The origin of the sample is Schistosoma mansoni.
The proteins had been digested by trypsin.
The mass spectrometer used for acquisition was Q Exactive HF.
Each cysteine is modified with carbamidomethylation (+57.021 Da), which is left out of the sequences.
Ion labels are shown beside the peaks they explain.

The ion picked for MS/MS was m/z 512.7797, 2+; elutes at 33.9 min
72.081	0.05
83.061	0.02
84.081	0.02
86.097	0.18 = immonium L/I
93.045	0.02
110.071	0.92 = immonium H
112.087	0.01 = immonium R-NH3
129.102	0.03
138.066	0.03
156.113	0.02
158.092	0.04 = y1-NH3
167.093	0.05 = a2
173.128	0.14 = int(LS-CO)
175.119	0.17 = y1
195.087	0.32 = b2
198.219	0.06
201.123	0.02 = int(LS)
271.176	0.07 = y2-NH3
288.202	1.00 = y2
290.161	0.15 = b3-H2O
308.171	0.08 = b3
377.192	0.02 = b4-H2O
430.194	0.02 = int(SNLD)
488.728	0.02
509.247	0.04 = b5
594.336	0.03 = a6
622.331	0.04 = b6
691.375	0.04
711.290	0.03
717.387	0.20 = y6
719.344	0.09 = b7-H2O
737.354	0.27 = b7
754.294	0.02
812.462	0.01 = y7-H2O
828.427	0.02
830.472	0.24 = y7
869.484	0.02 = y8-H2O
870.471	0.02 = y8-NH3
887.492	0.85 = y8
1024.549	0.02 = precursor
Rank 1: HGLSNLDIR
Certainty: almost certain, 99%
Modified residues: none
Formula: C43H73N15O14
Monoisotopic mass: 1023.5461 Da
Precursor error: -1.3 ppm
Matched intensity: 92%
Cleavages seen: 7 of 8
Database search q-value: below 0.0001
Protein match: Small ribosomal subunit protein uS9 (C4QU02)
Position in protein: 66-74
Precursor neutral mass: 1023.545 Da